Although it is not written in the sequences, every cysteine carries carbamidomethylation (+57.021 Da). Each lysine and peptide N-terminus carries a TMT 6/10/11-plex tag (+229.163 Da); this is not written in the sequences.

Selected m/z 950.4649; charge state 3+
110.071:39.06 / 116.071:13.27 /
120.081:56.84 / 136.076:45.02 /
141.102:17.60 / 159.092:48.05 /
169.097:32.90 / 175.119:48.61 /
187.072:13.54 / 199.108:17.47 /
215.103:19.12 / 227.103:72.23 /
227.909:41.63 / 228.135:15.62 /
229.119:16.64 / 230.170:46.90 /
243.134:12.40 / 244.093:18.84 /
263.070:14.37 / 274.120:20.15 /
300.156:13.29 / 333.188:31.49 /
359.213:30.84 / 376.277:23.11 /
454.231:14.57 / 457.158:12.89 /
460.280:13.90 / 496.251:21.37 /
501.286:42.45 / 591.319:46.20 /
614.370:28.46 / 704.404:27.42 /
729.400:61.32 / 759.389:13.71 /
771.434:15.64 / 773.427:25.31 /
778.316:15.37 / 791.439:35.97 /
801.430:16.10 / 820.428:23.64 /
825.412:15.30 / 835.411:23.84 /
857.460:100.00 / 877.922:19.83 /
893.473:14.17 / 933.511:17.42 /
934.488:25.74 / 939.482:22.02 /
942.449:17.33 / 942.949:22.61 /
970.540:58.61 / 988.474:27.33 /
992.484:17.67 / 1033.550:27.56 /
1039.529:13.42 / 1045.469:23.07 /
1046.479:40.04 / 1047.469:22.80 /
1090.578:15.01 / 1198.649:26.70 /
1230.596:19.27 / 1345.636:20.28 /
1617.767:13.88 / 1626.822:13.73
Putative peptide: MVMISLEGEDGLDEIYSFSESLR (prob. 98%)
Precursor error: +0.5 ppm; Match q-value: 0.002; Species: Homo sapiens; Measured neutral mass: 2848.373 Da; Residues the ladder does not order: M1-V2, L6-E7, E9-L12, E14-I15, S17-L22
Annotation: 120.081 (imm(F)), 175.119 (y1), 230.170 (intact tag), 591.319 (b3), 136.076 (imm(Y)), 791.439 (b5), 1033.550 (b7), 704.404 (b4), 988.474 (y8), 773.427 (b5-H2O), 1345.636 (y11), 1230.596 (y10), 825.412 (y7), 1090.578 (b8), 460.280 (b2), 300.156 (int LEG)

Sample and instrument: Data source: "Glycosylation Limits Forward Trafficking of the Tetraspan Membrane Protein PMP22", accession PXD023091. The sample originates from Homo sapiens. Recorded for this sample: strain: HEK293; material: cell lysate; treatment: anti-myc co-immunoprecipitation (PMP22 bait); extract: anti-myc immunoprecipitate; method: TMT 6-plex, MudPIT LC-MS/MS. The protease here was trypsin. The experiment used HCD for fragmentation.